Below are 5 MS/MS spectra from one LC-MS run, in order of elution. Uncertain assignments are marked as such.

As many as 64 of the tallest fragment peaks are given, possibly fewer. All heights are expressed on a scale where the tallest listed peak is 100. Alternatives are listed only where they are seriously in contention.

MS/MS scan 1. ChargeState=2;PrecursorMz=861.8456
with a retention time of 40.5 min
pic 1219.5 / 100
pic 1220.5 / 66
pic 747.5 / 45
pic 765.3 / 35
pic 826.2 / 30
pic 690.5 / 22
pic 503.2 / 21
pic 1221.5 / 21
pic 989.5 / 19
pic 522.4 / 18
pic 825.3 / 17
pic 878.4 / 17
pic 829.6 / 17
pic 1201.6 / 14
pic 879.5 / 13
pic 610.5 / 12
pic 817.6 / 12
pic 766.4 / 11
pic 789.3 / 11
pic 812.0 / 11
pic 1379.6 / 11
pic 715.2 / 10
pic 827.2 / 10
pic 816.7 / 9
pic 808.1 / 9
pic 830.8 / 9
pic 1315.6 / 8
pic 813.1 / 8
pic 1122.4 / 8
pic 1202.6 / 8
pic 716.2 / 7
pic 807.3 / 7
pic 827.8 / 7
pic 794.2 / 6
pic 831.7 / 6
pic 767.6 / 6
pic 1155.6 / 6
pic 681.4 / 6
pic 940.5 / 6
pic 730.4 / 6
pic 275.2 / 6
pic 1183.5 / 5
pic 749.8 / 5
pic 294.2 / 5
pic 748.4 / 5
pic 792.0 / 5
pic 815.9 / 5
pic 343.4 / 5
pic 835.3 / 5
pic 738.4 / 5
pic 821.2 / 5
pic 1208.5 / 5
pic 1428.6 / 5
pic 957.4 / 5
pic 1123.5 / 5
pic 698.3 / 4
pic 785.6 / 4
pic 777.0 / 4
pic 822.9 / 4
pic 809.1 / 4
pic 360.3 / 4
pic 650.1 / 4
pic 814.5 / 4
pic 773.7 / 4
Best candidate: VENC[+58.0055]PDELY[+79.9663]DIM[+15.9949]K
Confidence in the match: good
Competing matches: nothing close
Protein: Tyrosine-protein kinase Lyn (LYN, P07948)
Taxon: Homo sapiens
Observed mass: 1721.677 Da
Peaks accounted for:
pic 1219.5 / 100 y9
pic 1220.5 / 66 y9 iso1
pic 747.5 / 45 y11^2+
pic 765.3 / 35 y5
pic 826.2 / 30 ?
pic 690.5 / 22 ?
pic 503.2 / 21 ?
pic 1221.5 / 21 ?
pic 989.5 / 19 y7-H2O
pic 522.4 / 18 y4
pic 825.3 / 17 ?
pic 878.4 / 17 y6
pic 829.6 / 17 ?
pic 1201.6 / 14 b9 or y9-H2O
pic 879.5 / 13 ?
pic 610.5 / 12 y9^2+
pic 817.6 / 12 ?
pic 766.4 / 11 y5 iso1
pic 789.3 / 11 ?
pic 812.0 / 11 ?
pic 1379.6 / 11 ?
pic 715.2 / 10 ?
pic 827.2 / 10 ?
pic 816.7 / 9 ?
pic 808.1 / 9 ?
pic 830.8 / 9 ?
pic 1315.6 / 8 ?
pic 813.1 / 8 ?
pic 1122.4 / 8 y8
pic 1202.6 / 8 ?
pic 716.2 / 7 ?
pic 807.3 / 7 ?
pic 827.8 / 7 ?
pic 794.2 / 6 ?
pic 831.7 / 6 ?
pic 767.6 / 6 ?
pic 1155.6 / 6 ?
pic 681.4 / 6 ?
pic 940.5 / 6 b8-H2O
pic 730.4 / 6 ?
pic 275.2 / 6 ?
pic 1183.5 / 5 b9-H2O
pic 749.8 / 5 ?
pic 294.2 / 5 y2
pic 748.4 / 5 ?
pic 792.0 / 5 ?
pic 815.9 / 5 ?
pic 343.4 / 5 ?
pic 835.3 / 5 ?
pic 738.4 / 5 ?
pic 821.2 / 5 ?
pic 1208.5 / 5 ?
pic 1428.6 / 5 ?
pic 957.4 / 5 ?
pic 1123.5 / 5 y8 iso1
pic 698.3 / 4 b6-H2O
pic 785.6 / 4 ?
pic 777.0 / 4 ?
pic 822.9 / 4 ?
pic 809.1 / 4 ?
pic 360.3 / 4 ?
pic 650.1 / 4 ?
pic 814.5 / 4 ?
pic 773.7 / 4 ?

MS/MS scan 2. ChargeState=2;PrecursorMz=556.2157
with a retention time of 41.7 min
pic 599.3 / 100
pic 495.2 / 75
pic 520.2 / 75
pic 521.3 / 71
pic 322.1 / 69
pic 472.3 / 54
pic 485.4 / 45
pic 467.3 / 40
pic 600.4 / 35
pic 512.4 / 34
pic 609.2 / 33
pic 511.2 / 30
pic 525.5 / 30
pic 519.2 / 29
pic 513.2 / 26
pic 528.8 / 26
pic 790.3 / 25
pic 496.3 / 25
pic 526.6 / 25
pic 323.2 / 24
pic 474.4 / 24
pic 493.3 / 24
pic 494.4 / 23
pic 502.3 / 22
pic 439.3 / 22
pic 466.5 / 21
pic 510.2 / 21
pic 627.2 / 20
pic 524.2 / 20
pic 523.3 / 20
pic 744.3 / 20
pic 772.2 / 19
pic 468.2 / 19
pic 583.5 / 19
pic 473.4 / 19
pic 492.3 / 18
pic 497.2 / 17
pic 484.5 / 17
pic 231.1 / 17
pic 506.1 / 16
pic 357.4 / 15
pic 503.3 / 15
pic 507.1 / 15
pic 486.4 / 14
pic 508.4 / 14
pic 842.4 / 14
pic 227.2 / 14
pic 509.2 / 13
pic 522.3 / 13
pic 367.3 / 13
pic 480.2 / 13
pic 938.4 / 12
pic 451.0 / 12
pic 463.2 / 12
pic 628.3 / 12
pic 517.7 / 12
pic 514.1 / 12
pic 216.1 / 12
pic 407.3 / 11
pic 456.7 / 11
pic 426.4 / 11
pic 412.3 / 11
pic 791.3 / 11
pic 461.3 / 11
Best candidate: (-17.03)-QGTY(+79.97)GGYFR
Confidence in the match: firm
Competing matches: nothing close
Modified residues: cyclisation to pyroglutamate on the N-terminus and phosphorylation on Y4
Chemical formula: C48H63N12O17P
Monoisotopic mass: 1110.4172 Da
Cleavages seen: 5 of 8
Observed mass: 1110.417 Da
Peaks accounted for:
pic 599.3 / 100 y5
pic 495.2 / 75 b4-H2O
pic 520.2 / 75 ?
pic 521.3 / 71 ?
pic 322.1 / 69 y2
pic 472.3 / 54 y7^2+
pic 485.4 / 45 y3
pic 467.3 / 40 y3-H2O
pic 600.4 / 35 y5 iso1
pic 512.4 / 34 ?
pic 609.2 / 33 b6-H2O
pic 511.2 / 30 ?
pic 525.5 / 30 ?
pic 519.2 / 29 ?
pic 513.2 / 26 ?
pic 528.8 / 26 ?
pic 790.3 / 25 b7
pic 496.3 / 25 b4-H2O iso1
pic 526.6 / 25 ?
pic 323.2 / 24 ?
pic 474.4 / 24 ?
pic 493.3 / 24 ?
pic 494.4 / 23 ?
pic 502.3 / 22 ?
pic 439.3 / 22 ?
pic 466.5 / 21 ?
pic 510.2 / 21 ?
pic 627.2 / 20 b6
pic 524.2 / 20 ?
pic 523.3 / 20 ?
pic 744.3 / 20 ?
pic 772.2 / 19 ?
pic 468.2 / 19 ?
pic 583.5 / 19 ?
pic 473.4 / 19 ?
pic 492.3 / 18 ?
pic 497.2 / 17 ?
pic 484.5 / 17 ?
pic 231.1 / 17 ?
pic 506.1 / 16 ?
pic 357.4 / 15 ?
pic 503.3 / 15 ?
pic 507.1 / 15 ?
pic 486.4 / 14 y3 iso1
pic 508.4 / 14 ?
pic 842.4 / 14 y6
pic 227.2 / 14 ?
pic 509.2 / 13 ?
pic 522.3 / 13 ?
pic 367.3 / 13 ?
pic 480.2 / 13 ?
pic 938.4 / 12 ?
pic 451.0 / 12 ?
pic 463.2 / 12 ?
pic 628.3 / 12 ?
pic 517.7 / 12 ?
pic 514.1 / 12 ?
pic 216.1 / 12 ?
pic 407.3 / 11 ?
pic 456.7 / 11 ?
pic 426.4 / 11 ?
pic 412.3 / 11 ?
pic 791.3 / 11 b7 iso1
pic 461.3 / 11 ?

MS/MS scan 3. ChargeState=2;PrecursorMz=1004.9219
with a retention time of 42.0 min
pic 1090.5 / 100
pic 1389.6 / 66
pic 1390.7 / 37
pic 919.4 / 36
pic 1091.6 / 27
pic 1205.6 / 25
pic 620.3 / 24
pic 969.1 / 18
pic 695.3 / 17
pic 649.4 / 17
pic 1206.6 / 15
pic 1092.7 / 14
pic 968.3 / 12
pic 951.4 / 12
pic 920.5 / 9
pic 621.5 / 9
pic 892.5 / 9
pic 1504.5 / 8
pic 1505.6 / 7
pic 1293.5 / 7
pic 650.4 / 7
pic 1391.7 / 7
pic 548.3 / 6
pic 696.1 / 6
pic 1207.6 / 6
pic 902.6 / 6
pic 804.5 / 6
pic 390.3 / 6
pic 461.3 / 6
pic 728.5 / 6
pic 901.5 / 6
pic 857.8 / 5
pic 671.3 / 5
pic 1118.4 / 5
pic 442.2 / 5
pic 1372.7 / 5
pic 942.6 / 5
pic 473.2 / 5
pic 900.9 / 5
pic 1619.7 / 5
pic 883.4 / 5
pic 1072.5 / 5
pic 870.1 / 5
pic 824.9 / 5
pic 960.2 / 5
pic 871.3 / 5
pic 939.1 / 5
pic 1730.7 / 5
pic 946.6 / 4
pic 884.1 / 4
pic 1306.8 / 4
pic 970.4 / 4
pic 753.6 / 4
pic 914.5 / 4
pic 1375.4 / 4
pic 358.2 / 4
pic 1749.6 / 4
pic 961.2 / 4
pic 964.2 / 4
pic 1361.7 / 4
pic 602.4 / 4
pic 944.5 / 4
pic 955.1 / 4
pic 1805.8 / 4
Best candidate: FLEDDPSDPTY(+79.97)TSSLGGK
Confidence in the match: firm
Competing matches: nothing close
Modified residues: phosphorylation on Y11
Chemical formula: C84H126N19O36P
Monoisotopic mass: 2007.8350 Da
Cleavages seen: 10 of 17
Protein: Ephrin type-B receptor 3 (EPHB3, P54753)
Taxon: Homo sapiens
Observed mass: 2007.829 Da
Peaks accounted for:
pic 1090.5 / 100 y10
pic 1389.6 / 66 y13
pic 1390.7 / 37 y13 iso1
pic 919.4 / 36 b8
pic 1091.6 / 27 y10 iso1
pic 1205.6 / 25 y11
pic 620.3 / 24 b5
pic 969.1 / 18 ?
pic 695.3 / 17 y13^2+
pic 649.4 / 17 y7
pic 1206.6 / 15 y11 iso1
pic 1092.7 / 14 ?
pic 968.3 / 12 ?
pic 951.4 / 12 ?
pic 920.5 / 9 b8 iso1
pic 621.5 / 9 b5 iso1
pic 892.5 / 9 y8
pic 1504.5 / 8 y14
pic 1505.6 / 7 y14 iso1
pic 1293.5 / 7 ?
pic 650.4 / 7 y7 iso1
pic 1391.7 / 7 ?
pic 548.3 / 6 y6
pic 696.1 / 6 ?
pic 1207.6 / 6 ?
pic 902.6 / 6 ?
pic 804.5 / 6 b7
pic 390.3 / 6 b3
pic 461.3 / 6 y5
pic 728.5 / 6 ?
pic 901.5 / 6 b8-H2O
pic 857.8 / 5 ?
pic 671.3 / 5 ?
pic 1118.4 / 5 ?
pic 442.2 / 5 ?
pic 1372.7 / 5 y13-NH3
pic 942.6 / 5 ?
pic 473.2 / 5 ?
pic 900.9 / 5 ?
pic 1619.7 / 5 y15
pic 883.4 / 5 ?
pic 1072.5 / 5 y10-H2O
pic 870.1 / 5 ?
pic 824.9 / 5 ?
pic 960.2 / 5 ?
pic 871.3 / 5 ?
pic 939.1 / 5 ?
pic 1730.7 / 5 ?
pic 946.6 / 4 ?
pic 884.1 / 4 ?
pic 1306.8 / 4 ?
pic 970.4 / 4 ?
pic 753.6 / 4 ?
pic 914.5 / 4 ?
pic 1375.4 / 4 ?
pic 358.2 / 4 ?
pic 1749.6 / 4 ?
pic 961.2 / 4 ?
pic 964.2 / 4 ?
pic 1361.7 / 4 ?
pic 602.4 / 4 b5-H2O
pic 944.5 / 4 ?
pic 955.1 / 4 ?
pic 1805.8 / 4 b16

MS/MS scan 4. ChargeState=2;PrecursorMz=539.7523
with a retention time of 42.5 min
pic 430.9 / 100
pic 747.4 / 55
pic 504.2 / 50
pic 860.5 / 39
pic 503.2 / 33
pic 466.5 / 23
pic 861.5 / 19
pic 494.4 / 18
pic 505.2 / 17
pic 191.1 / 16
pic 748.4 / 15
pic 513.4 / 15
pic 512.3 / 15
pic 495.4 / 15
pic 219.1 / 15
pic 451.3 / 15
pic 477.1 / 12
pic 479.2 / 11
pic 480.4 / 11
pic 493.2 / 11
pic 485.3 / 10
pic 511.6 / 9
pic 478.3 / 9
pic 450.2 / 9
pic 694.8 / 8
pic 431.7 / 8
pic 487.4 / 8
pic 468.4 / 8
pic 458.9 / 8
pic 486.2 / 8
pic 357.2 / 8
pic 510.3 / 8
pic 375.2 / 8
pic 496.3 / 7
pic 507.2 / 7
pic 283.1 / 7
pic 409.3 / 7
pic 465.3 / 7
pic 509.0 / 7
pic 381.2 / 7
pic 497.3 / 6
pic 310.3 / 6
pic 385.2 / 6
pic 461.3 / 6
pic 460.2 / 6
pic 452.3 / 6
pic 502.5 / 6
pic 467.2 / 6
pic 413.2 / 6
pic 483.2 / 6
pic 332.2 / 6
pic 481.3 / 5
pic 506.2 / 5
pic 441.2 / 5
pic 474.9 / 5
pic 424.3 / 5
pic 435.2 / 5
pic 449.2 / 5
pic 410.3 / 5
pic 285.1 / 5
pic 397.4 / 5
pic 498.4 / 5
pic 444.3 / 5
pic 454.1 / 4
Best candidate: FAIY(+79.97)ETVR
Confidence in the match: good
Competing matches: nothing close
Modified residues: phosphorylation on Y4
Chemical formula: C47H72N11O16P
Monoisotopic mass: 1077.4896 Da
Cleavages seen: 5 of 7
Protein: Mitochondrial dicarboxylate carrier (SLC25A10, Q9UBX3)
Taxon: Homo sapiens
Observed mass: 1077.490 Da
Peaks accounted for:
pic 430.9 / 100 y6^2+
pic 747.4 / 55 y5
pic 504.2 / 50 y4
pic 860.5 / 39 y6
pic 503.2 / 33 ?
pic 466.5 / 23 y7^2+
pic 861.5 / 19 y6 iso1
pic 494.4 / 18 ?
pic 505.2 / 17 y4 iso1
pic 191.1 / 16 a2
pic 748.4 / 15 y5 iso1
pic 513.4 / 15 ?
pic 512.3 / 15 ?
pic 495.4 / 15 ?
pic 219.1 / 15 b2
pic 451.3 / 15 ?
pic 477.1 / 12 ?
pic 479.2 / 11 ?
pic 480.4 / 11 ?
pic 493.2 / 11 ?
pic 485.3 / 10 ?
pic 511.6 / 9 ?
pic 478.3 / 9 ?
pic 450.2 / 9 ?
pic 694.8 / 8 ?
pic 431.7 / 8 ?
pic 487.4 / 8 ?
pic 468.4 / 8 ?
pic 458.9 / 8 ?
pic 486.2 / 8 ?
pic 357.2 / 8 y3-H2O
pic 510.3 / 8 ?
pic 375.2 / 8 y3
pic 496.3 / 7 ?
pic 507.2 / 7 ?
pic 283.1 / 7 ?
pic 409.3 / 7 ?
pic 465.3 / 7 ?
pic 509.0 / 7 ?
pic 381.2 / 7 ?
pic 497.3 / 6 ?
pic 310.3 / 6 ?
pic 385.2 / 6 ?
pic 461.3 / 6 ?
pic 460.2 / 6 ?
pic 452.3 / 6 ?
pic 502.5 / 6 ?
pic 467.2 / 6 ?
pic 413.2 / 6 ?
pic 483.2 / 6 ?
pic 332.2 / 6 b3
pic 481.3 / 5 ?
pic 506.2 / 5 ?
pic 441.2 / 5 ?
pic 474.9 / 5 ?
pic 424.3 / 5 ?
pic 435.2 / 5 ?
pic 449.2 / 5 ?
pic 410.3 / 5 ?
pic 285.1 / 5 ?
pic 397.4 / 5 ?
pic 498.4 / 5 ?
pic 444.3 / 5 ?
pic 454.1 / 4 ?

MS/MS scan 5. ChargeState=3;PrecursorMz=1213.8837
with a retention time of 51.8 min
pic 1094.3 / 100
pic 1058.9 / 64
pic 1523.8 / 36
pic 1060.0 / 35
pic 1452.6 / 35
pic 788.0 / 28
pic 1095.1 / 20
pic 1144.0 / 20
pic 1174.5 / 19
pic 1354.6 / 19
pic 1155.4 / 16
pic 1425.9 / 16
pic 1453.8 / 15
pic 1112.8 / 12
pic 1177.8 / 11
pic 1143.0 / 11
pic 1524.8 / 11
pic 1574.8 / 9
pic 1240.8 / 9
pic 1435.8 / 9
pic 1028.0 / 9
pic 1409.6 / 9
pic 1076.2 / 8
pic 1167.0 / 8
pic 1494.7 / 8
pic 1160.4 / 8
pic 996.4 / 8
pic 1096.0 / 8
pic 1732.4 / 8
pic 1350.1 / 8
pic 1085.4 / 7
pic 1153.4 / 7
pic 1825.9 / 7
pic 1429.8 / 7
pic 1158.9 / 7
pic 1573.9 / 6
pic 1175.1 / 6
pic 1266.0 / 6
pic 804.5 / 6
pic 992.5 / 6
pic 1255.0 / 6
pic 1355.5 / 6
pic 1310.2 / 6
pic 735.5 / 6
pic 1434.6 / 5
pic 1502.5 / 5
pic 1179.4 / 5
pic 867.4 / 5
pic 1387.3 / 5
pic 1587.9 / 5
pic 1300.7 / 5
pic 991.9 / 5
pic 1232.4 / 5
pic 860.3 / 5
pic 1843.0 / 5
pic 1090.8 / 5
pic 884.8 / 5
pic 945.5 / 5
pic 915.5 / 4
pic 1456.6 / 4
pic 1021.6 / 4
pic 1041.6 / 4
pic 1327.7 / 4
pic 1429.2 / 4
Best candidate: LAS[+79.9663]PSGSTSSGLEVVAPEGTSAPGGGPGTLDDSATIC[+58.0055]R
Confidence in the match: speculative
Competing matches: LASPS[+79.9663]GSTSSGLEVVAPEGTSAPGGGPGTLDDSATIC[+58.0055]R - speculative; LASPSGS[+79.9663]TSSGLEVVAPEGTSAPGGGPGTLDDSATIC[+58.0055]R - speculative; LASPSGSTS[+79.9663]SGLEVVAPEGTSAPGGGPGTLDDSATIC[+58.0055]R - speculative
Observed mass: 3638.629 Da
Peaks accounted for for the first candidate:
pic 1094.3 / 100 y23^2+
pic 1058.9 / 64 y22^2+
pic 1523.8 / 36 b16
pic 1060.0 / 35 ?
pic 1452.6 / 35 b15
pic 788.0 / 28 y16^2+
pic 1095.1 / 20 ?
pic 1144.0 / 20 y24^2+
pic 1174.5 / 19 ?
pic 1354.6 / 19 b15-H3PO4
pic 1155.4 / 16 ?
pic 1425.9 / 16 b16-H3PO4
pic 1453.8 / 15 b15 iso1
pic 1112.8 / 12 ?
pic 1177.8 / 11 ?
pic 1143.0 / 11 ?
pic 1524.8 / 11 b16 iso1
pic 1574.8 / 9 y16
pic 1240.8 / 9 ?
pic 1435.8 / 9 ?
pic 1028.0 / 9 ?
pic 1409.6 / 9 b31^2+
pic 1076.2 / 8 ?
pic 1167.0 / 8 ?
pic 1494.7 / 8 ?
pic 1160.4 / 8 ?
pic 996.4 / 8 ?
pic 1096.0 / 8 ?
pic 1732.4 / 8 ?
pic 1350.1 / 8 ?
pic 1085.4 / 7 ?
pic 1153.4 / 7 ?
pic 1825.9 / 7 ?
pic 1429.8 / 7 ?
pic 1158.9 / 7 ?
pic 1573.9 / 6 ?
pic 1175.1 / 6 ?
pic 1266.0 / 6 ?
pic 804.5 / 6 ?
pic 992.5 / 6 ?
pic 1255.0 / 6 ?
pic 1355.5 / 6 b15-H3PO4 iso1
pic 1310.2 / 6 ?
pic 735.5 / 6 ?
pic 1434.6 / 5 ?
pic 1502.5 / 5 ?
pic 1179.4 / 5 ?
pic 867.4 / 5 ?
pic 1387.3 / 5 ?
pic 1587.9 / 5 ?
pic 1300.7 / 5 ?
pic 991.9 / 5 ?
pic 1232.4 / 5 ?
pic 860.3 / 5 ?
pic 1843.0 / 5 ?
pic 1090.8 / 5 ?
pic 884.8 / 5 ?
pic 945.5 / 5 ?
pic 915.5 / 4 ?
pic 1456.6 / 4 ?
pic 1021.6 / 4 ?
pic 1041.6 / 4 ?
pic 1327.7 / 4 ?
pic 1429.2 / 4 ?

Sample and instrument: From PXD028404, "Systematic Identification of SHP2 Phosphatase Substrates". Organism(s): Homo sapiens. The study identifies direct substrates of the tyrosine phosphatase SHP2 (PTPN11) by combining three phosphoproteomic experiments in SHP2-knockout HEK293 cells re-expressing wild-type or substrate-trapping (C459S/D425A) SHP2 after EGF stimulation. The experiments are pull-down of the trapping mutant complex, global phosphotyrosine profiling, and an in vitro dephosphorylation assay of vanadate-released trapped substrates. DOK1 pull-downs were used for validation. Experimental condition: strain: HEK293 SHP2 knockout; material: cells; genotype: wild-type SHP2; treatment: EGF; extract: global, PT66 phosphotyrosine antibody and PolyMAC enrichment. Proteolytic enzyme: trypsin. Acquisition: CID on LTQ Orbitrap Velos. Fragment tolerance: 0.5 m/z.